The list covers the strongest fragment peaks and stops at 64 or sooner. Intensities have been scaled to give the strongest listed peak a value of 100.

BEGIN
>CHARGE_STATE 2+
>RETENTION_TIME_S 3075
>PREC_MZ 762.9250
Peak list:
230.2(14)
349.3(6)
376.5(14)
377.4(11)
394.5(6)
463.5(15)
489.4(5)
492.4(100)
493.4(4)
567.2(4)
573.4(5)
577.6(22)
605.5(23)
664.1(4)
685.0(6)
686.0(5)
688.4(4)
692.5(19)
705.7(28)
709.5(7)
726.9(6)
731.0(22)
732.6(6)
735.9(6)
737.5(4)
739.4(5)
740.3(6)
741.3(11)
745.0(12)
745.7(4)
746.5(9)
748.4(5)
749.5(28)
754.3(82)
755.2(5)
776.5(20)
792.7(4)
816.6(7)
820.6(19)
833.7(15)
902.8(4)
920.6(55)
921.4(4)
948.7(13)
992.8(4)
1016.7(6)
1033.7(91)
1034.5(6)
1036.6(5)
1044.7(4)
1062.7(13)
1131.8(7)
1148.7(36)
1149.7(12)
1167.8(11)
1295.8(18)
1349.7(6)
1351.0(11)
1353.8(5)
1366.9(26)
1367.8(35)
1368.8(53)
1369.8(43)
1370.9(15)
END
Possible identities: {"[TMT6plex]-FDISQQNSK[TMT6plex]": 0.99}
Molecular formula: C61[13C]8H111N15[15N]2O21
Calculated monoisotopic mass: 1523.8350 Da
Error: +0.3 ppm
Residues whose order the peaks leave open: none
Assignments:
ion	m/z
b2	492.4
y7	1033.7
precursor-H2O++	754.3
y6	920.6
y8	1148.7
y4	705.7
b3	605.5
y3 or a3	577.6
b4	692.5
b5	820.6
y5	833.7
y2	463.5
y1	376.5
b6	948.7
b7	1062.7
b8	1149.7
b1	377.4
y5-NH3	816.6
a1	349.3
y7-NH3	1016.7
y7 isotope	1034.5
b7-H2O	1044.7
y6 isotope	921.4
a5	792.7
b2 isotope	493.4

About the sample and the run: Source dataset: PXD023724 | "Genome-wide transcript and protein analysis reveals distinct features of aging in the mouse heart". Sample from Mus musculus. Sample conditions: strain: Diversity Outbred; material: heart; mixed in run: 10 mice of ages 6, 12 and 18 months, both sexes. The proteins underwent trypsin digestion. Mass spectrometer: Orbitrap Fusion. Fragmentation method: CID. Fragments were measured at unit resolution, so match them within 0.5 m/z.